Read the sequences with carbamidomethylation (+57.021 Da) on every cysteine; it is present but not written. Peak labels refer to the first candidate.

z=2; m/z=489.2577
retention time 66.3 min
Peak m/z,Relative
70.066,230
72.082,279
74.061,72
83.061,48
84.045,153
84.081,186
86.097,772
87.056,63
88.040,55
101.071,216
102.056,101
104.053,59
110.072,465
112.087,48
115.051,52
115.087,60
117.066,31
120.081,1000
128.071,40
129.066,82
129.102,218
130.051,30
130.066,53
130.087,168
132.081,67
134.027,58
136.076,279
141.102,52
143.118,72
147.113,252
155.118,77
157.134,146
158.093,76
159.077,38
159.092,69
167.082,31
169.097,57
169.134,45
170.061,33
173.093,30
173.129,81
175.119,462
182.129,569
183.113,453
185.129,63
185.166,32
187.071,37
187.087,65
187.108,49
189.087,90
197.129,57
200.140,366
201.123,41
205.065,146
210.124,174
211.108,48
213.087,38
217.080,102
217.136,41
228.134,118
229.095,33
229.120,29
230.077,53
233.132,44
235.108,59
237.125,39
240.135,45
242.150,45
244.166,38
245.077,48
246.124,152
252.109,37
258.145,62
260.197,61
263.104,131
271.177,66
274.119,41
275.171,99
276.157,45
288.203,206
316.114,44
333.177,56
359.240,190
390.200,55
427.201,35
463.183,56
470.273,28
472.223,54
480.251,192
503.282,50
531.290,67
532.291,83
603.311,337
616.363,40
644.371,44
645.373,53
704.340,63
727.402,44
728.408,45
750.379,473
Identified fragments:
y1 175.119
y2 288.203
y3 359.240
y5 603.311
y6 750.379
b2 228.134
y1-NH3 158.093
y2-NH3 271.177
y4-H2O 470.273
b2-H2O 210.124
b2-NH3 211.108
b4-H2O 472.223
a1 101.071
a2 200.140
p-H2O++ 480.251
internal AI-CO 157.134
internal AI 185.129
internal DE-CO 217.080
internal FD-CO 235.108
internal DE 245.077
internal FD 263.104
internal DEA 316.114
internal FDEA 463.183
imm(V) 72.082
imm(E-H2O) 84.045
imm(L/I) 86.097
imm(D) 88.040
imm(E) 102.056
imm(R-NH3) 112.087
imm(F) 120.081
Top candidate: QVFDEAIR - near certain
PTMs: none | Intensity explained: 50% | Backbone bonds with an ion: 5 of 7 | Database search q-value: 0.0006

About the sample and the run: Species in the dataset: Caenorhabditis elegans and Homo sapiens. Proteins were digested with trypsin. Spectra from Q Exactive HF, fragmentation method HCD.